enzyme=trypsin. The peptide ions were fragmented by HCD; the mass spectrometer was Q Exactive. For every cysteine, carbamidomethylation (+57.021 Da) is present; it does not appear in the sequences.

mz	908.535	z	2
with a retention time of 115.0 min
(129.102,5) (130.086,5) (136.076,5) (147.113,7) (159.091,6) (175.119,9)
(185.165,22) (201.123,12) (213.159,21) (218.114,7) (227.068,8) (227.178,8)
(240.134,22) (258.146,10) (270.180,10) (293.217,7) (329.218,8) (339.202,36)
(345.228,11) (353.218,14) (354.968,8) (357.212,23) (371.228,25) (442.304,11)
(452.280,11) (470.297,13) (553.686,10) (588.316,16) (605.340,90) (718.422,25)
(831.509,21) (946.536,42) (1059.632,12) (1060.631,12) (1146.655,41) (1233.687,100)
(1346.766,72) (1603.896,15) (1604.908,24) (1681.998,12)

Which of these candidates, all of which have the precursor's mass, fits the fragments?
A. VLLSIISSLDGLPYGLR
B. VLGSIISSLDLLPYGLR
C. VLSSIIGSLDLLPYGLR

It's B: VLGSIISSLDLLPYGLR.

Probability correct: 99%
Ions assigned: 175.119 y1; 345.228 y3; 605.340 y5; 718.422 y6; 831.509 y7; 946.536 y8; 1059.632 y9; 1146.655 y10; 1233.687 y11; 1346.766 y12; 1603.896 y15; 213.159 b2; 270.180 b3; 357.212 b4; 470.297 b5; 588.316 y5-NH3; 339.202 b4-H2O; 452.280 b5-H2O; 185.165 a2; 329.218 a4; 442.304 a5; 201.123 int(SI); 227.178 int(II); 240.134 int(LGS-H2O); 258.146 int(LGS); 371.228 int(LGSI); 136.076 Y immonium; 1060.631 y9 M+1; 1604.908 y15 M+1